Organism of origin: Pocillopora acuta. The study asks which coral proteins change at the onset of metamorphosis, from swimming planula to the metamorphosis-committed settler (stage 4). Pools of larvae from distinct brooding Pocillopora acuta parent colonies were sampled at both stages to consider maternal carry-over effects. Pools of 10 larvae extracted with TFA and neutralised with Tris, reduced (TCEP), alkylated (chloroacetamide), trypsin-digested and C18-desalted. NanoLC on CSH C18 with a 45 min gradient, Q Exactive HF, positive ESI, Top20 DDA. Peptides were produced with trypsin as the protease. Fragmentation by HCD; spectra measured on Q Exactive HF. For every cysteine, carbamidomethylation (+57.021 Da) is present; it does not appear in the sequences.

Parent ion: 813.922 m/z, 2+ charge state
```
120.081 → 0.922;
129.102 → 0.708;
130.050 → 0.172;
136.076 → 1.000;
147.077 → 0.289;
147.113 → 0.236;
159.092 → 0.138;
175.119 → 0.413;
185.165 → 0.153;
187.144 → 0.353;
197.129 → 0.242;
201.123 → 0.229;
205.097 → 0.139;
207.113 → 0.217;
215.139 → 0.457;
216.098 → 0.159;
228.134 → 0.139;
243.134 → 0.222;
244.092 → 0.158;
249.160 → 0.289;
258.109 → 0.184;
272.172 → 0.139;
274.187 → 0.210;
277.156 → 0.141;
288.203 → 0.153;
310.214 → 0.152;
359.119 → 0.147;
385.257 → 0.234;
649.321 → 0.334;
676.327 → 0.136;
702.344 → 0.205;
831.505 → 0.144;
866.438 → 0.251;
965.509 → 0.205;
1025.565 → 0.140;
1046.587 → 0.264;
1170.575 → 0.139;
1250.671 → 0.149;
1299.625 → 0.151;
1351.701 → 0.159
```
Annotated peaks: 120.08 (immonium F), 175.12 (y1), 205.10 (b2), 288.20 (y2), 831.51 (y7), 1046.59 (y9), 1250.67 (y11)
First choice: FGATGFSQSLTLELR (prob. 0.90)
Share of listed intensity explained: 21%
Backbone bonds with an ion: 6 of 14
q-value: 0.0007
Protein: Ketoreductase domain-containing protein (PMEA_00020619, A0AAU9XCU7)
Position in protein: 190-204
Neutral mass: 1625.829 Da
Order not shown by the fragments: F1-G2, A3-T4, G5-F6, S7-Q8, S9-E13